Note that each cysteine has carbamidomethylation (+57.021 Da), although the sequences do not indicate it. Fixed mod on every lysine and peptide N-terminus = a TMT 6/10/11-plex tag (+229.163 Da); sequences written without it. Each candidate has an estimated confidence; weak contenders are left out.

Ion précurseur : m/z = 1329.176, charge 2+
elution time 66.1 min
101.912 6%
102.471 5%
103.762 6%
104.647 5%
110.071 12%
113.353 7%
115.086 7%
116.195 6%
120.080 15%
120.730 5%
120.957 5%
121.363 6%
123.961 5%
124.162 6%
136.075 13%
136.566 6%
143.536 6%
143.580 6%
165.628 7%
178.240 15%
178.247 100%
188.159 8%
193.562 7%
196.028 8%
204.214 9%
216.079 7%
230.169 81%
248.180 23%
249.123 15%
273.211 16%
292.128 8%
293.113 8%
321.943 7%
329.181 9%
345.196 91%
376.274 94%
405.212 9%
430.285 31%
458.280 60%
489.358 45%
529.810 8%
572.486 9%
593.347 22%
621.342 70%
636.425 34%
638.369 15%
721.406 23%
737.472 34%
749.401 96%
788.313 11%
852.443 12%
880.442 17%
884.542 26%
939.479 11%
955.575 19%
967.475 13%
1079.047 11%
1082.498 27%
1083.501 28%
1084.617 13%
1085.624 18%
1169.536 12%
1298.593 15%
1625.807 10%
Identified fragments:
- y1 +K, 376.274
- y2 +L, 489.358
- y3 +F, 636.425
- y4 +T, 737.472
- y5 +F, 884.542
- y6 +A, 955.575
- y7 +E, 1084.617
- b1 +D, 345.196
- b2 +L, 458.280
- b3 +Y, 621.342
- b4 +Q, 749.401
- b5 +M, 880.442
- b6 +S, 967.475
- b7 +D, 1082.498
- b8 +S, 1169.536
- a2, 430.285
- a3, 593.347
- a4, 721.406
- a5, 852.443
- a6, 939.479
- int. FT, 249.123
- int. YQ, 292.128
- int. YE, 293.113
- int. SQL, 329.181
- int. LYQ, 405.212
- Imm-F, 120.080
- Imm-Y, 136.075
- intact tag, 230.169
- b7 13C, 1083.501
Best match: DLYQMSDSQLYEAFTFLK (confidence 99%)
Modifications: only the fixed ones | Monoisotopic mass: 2656.3500 Da | Cleavages seen: 15 of 17 | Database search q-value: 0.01 | Species: Mus musculus | Order not shown by the fragments: Q9-Y11

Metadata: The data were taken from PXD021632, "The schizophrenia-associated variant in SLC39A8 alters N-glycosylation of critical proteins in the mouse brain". The sample was prepared from Mus musculus. Cortex lysed in SDS, S-trap tryptic digestion, N-glycopeptide enrichment by HILIC and multi-lectin (ConA, WGA, RCA120), PNGase F deglycosylation, TMT 10-plex labelling, high-pH fractionation into 15 fractions, Orbitrap Fusion Lumos LC-MS/MS. The sample: material: cerebral cortex; time: adult; extract: N-glycopeptides (HILIC and multi-lectin enrichment, PNGase F deglycosylated); fraction: 13. The enzyme used for digestion was trypsin. Fragmentation by HCD; spectra measured on Orbitrap Fusion Lumos.